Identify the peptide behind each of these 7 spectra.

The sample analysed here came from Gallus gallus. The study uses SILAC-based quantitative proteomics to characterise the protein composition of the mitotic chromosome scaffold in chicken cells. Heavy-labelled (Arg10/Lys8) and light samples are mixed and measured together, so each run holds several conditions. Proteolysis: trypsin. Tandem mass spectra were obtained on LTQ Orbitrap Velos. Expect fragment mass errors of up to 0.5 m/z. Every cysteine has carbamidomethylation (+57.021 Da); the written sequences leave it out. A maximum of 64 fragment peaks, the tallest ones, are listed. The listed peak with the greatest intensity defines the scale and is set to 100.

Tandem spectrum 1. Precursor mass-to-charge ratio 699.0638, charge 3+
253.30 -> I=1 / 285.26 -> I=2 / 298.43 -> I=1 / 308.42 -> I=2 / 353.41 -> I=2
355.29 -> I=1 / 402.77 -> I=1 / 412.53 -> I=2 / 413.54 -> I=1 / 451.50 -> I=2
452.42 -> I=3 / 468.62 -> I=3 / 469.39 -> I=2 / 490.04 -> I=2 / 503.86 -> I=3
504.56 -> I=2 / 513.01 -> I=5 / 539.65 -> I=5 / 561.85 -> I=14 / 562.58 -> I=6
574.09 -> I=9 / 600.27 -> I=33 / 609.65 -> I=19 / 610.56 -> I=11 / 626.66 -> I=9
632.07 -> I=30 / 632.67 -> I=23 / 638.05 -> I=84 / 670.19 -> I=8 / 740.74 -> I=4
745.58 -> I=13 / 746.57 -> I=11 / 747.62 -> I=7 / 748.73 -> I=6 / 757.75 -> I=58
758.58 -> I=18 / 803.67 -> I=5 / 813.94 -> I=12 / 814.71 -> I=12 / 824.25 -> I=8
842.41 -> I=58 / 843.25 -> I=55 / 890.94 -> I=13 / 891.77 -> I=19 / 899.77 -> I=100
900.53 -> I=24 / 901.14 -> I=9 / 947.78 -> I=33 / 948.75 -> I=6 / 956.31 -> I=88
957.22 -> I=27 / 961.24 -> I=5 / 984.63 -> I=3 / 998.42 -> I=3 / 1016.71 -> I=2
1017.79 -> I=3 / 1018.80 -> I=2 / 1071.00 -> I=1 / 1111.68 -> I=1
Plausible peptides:
1) AILNGIDSINKVLEHFRR: 90%
Annotation: y9(2+) or y15(3+) = 600.27; y16(3+) = 638.05; y12(2+) = 757.75; y13(2+) = 813.94; y14(2+) = 842.41; y15-NH3(2+) or y15-H2O(2+) = 890.94; y15(2+) = 899.77; y16(2+) or y7 = 956.31; b17(2+) = 961.24

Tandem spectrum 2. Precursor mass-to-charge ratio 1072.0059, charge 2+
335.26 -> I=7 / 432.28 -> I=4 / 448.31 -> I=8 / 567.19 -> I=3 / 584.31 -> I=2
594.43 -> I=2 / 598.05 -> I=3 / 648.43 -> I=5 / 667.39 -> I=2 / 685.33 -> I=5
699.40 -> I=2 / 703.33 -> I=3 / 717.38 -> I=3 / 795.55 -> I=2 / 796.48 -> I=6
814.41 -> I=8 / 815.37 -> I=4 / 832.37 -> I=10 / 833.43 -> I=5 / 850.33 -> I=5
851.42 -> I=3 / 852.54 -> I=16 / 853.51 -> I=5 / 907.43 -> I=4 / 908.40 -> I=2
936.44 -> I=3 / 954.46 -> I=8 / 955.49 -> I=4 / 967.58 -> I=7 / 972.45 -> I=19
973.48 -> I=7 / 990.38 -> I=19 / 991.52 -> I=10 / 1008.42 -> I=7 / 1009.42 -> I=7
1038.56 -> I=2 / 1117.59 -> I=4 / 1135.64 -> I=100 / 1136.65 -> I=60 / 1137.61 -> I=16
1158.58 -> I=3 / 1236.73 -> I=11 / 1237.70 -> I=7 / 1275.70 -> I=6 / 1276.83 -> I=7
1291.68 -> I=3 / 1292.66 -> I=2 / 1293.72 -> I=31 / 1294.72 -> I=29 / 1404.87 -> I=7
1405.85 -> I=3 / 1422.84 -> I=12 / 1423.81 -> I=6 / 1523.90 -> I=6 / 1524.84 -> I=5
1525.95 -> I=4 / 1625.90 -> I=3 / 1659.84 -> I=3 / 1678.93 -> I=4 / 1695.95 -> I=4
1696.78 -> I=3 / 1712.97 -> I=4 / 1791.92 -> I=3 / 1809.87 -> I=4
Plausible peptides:
1) SASADSTTEGTPADGFTVLSTK: 99%
Annotation: y3 = 335.26; b5 = 432.28; y4 = 448.31; y6 = 648.43; b8-H2O = 703.33; y7 = 795.55; b9-H2O = 832.37; b9-H2O+i = 833.43; b9 = 850.33; b9+i = 851.42; y8 = 852.54; y8+i = 853.51; b10 = 907.43; b10+i = 908.40; y9 = 967.58; b11-H2O = 990.38; b11-H2O+i = 991.52; b11 = 1008.42; y10 = 1038.56; y11-H2O = 1117.59; y11 = 1135.64; y11+i = 1136.65; b13-H2O = 1158.58; y12 = 1236.73; y12+i = 1237.70; y13-H2O = 1275.70; b14 = 1291.68; b14+i = 1292.66; y13 = 1293.72; y13+i = 1294.72; y14-H2O = 1404.87; y14-H2O+i = 1405.85; y14 = 1422.84; y14+i = 1423.81; y15 = 1523.90; y15+i = 1524.84; y18-NH3 = 1809.87

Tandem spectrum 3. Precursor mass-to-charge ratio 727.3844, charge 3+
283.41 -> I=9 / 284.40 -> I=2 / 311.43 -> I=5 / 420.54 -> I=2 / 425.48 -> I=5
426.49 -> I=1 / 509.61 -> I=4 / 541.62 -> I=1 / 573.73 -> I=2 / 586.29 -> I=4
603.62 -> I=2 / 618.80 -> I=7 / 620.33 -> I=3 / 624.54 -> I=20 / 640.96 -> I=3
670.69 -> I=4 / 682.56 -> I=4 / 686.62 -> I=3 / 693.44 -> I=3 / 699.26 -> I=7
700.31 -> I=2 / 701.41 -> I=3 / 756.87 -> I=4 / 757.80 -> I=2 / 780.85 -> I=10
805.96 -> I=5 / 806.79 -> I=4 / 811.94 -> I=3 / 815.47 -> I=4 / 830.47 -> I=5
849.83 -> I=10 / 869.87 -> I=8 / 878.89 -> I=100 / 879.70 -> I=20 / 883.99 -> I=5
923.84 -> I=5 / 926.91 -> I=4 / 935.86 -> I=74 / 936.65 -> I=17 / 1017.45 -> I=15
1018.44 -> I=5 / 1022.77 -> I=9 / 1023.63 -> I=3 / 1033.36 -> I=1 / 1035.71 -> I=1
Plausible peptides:
1) FYNPVTSLLKPAGEKDSWK: 90%
Annotation: a2 = 283.41; b2 = 311.43; y3 = 420.54; b5-H2O = 603.62; y14(2+) = 780.85; y7 = 849.83; y16-H2O(2+) = 869.87; y16(2+) = 878.89; y17(2+) = 935.86; y18(2+) = 1017.45; b9 = 1035.71

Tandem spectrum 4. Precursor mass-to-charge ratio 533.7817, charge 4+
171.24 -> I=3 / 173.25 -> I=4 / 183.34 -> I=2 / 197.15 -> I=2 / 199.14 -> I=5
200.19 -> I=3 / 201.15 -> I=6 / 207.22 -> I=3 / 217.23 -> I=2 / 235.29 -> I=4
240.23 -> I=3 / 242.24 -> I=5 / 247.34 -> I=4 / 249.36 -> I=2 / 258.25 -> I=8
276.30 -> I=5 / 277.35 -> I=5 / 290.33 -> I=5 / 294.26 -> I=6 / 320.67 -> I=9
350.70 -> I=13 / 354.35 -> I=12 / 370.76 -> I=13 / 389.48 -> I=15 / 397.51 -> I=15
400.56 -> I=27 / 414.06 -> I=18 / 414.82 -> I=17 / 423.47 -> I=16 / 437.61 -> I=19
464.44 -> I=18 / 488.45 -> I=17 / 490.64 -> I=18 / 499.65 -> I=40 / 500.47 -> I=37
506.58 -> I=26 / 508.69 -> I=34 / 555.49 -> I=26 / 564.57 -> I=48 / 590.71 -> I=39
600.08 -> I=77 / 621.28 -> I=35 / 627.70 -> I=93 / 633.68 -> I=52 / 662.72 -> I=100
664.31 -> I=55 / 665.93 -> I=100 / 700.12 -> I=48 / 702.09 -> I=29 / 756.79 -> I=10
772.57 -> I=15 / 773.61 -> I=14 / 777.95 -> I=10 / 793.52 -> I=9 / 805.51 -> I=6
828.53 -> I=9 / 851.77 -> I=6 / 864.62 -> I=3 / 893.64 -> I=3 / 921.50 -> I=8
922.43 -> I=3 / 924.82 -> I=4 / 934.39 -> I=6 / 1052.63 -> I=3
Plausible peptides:
1) M[Oxidation]SEEKLAEAEAVGLHKVFK: 99%
Annotation: y3(2+) = 197.15; a2 = 207.22; y2 = 294.26; y11(3+) = 400.56; y8(2+) = 464.44; y9(2+) = 499.65; y10-H2O(2+) = 555.49; y10(2+) = 564.57; y16(3+) = 590.71; y11(2+) = 600.08; b5 = 621.28; y17(3+) = 633.68; y18(3+) or b18(3+) = 662.72; y12(2+) = 664.31; y13(2+) = 700.12; y14(2+) = 756.79; b7 = 805.51; y7 = 828.53; b8 = 934.39

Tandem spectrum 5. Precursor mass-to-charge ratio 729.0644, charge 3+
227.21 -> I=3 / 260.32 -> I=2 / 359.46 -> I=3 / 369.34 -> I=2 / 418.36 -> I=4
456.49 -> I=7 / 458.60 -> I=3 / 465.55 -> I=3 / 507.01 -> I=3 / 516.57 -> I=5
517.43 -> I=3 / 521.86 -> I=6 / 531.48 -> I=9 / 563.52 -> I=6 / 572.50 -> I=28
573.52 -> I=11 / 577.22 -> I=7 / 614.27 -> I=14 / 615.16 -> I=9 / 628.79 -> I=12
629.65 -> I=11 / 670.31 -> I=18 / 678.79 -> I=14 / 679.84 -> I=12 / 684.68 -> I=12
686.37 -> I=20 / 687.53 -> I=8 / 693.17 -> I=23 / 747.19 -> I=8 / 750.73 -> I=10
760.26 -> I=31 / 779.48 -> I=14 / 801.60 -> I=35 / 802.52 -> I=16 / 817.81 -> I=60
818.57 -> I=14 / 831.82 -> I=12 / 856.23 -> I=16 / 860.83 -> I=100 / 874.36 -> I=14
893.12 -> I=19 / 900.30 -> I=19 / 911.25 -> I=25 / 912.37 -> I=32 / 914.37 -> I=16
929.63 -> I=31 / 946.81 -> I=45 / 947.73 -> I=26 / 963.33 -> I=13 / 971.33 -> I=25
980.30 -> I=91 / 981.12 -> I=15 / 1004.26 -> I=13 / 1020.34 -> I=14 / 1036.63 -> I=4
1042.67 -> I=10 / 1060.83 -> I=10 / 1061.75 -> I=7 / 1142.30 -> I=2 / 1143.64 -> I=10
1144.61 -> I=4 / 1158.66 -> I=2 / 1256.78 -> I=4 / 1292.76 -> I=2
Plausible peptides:
1) LLCEKLEEQLQDLDVVLK: 99%
Annotation: b2 = 227.21; y2 = 260.32; b3-H2O = 369.34; y4 = 458.60; y8(2+) = 465.55; b4 = 516.57; y9(2+) = 521.86; b9-H2O(2+) = 563.52; b9(2+) = 572.50; b10(2+) = 628.79; y6 = 686.37; y6+i = 687.53; b11(2+) = 693.17; b12(2+) = 750.73; y7 = 801.60; y7+i = 802.52; y15(2+) = 900.30; b15(2+) = 914.37; y8 = 929.63; y16(2+) = 980.30; b17(2+) = 1020.34; y17(2+) = 1036.63; y9 = 1042.67; b9 = 1143.64; b9+i = 1144.61; b10 = 1256.78

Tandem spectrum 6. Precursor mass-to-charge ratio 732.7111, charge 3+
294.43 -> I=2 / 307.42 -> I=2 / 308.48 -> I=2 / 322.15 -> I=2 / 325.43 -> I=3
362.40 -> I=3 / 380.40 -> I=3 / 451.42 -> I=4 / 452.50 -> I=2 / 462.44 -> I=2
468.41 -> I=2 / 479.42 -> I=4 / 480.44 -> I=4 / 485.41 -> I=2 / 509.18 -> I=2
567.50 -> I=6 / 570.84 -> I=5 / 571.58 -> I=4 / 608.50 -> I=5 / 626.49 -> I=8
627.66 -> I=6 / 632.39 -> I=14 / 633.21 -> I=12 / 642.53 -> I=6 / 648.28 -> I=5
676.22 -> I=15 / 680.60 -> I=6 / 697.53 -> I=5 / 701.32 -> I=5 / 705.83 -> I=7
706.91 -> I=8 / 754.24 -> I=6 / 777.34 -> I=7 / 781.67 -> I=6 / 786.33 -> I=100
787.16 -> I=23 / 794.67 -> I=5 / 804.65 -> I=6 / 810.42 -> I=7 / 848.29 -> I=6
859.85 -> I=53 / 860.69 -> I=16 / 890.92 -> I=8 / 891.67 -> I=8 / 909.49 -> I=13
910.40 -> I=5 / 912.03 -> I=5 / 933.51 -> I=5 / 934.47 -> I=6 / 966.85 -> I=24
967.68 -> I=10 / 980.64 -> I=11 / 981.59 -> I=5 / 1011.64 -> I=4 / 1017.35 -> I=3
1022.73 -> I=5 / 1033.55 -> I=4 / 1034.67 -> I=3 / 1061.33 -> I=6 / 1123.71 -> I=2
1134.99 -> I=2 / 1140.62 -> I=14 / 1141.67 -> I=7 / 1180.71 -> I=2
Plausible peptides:
1) YTDVFPPIPM[Oxidation]KPIYSFHK: 90%
Annotation: b5 = 626.49; y10(2+) = 632.39; y13(2+) = 786.33; y14(2+) = 859.85; y7 = 891.67; y15(2+) = 909.49; b8 = 933.51; y16(2+) = 966.85

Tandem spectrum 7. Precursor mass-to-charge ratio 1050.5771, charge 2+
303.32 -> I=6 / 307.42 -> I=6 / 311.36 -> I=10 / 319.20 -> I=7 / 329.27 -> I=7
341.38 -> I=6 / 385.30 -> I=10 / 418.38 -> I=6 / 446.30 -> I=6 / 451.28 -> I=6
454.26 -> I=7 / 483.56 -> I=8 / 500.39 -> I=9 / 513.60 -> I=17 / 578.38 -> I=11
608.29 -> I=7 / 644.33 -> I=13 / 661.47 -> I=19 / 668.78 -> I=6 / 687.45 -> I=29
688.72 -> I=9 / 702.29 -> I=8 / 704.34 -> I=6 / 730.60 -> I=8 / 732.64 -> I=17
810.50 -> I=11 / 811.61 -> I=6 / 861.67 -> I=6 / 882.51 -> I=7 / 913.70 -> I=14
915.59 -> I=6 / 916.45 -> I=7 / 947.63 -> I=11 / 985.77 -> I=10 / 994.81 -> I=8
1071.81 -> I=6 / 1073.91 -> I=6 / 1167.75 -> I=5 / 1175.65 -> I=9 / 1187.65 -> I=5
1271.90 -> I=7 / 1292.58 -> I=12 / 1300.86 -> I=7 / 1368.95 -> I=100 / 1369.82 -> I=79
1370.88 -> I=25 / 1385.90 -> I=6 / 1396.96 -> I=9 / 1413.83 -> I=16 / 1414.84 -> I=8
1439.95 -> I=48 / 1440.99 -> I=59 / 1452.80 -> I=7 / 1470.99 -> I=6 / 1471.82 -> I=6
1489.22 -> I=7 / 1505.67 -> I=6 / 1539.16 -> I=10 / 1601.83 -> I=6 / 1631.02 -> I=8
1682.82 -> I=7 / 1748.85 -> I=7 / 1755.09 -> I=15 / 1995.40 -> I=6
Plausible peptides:
1) SKMSQVAPSLSALIGEVVGAR: 99%
Annotation: y3 = 303.32; a3 = 319.20; b3-H2O = 329.27; y4-NH3 = 385.30; y5-H2O = 483.56; b6-NH3 = 644.33; b6 = 661.47; y7 = 687.45; b7 = 732.64; y9 = 913.70; b9 = 916.45; y11 = 1071.81; y12-NH3 = 1167.75; b12 = 1187.65; y13 = 1271.90; b13 = 1300.86; y14 = 1368.95; y14+i = 1369.82; a14 = 1385.90; b14-NH3 = 1396.96; b14 = 1413.83; b14+i = 1414.84; y15 = 1439.95; b15-H2O = 1452.80; b15 = 1470.99; b15+i = 1471.82; y16 = 1539.16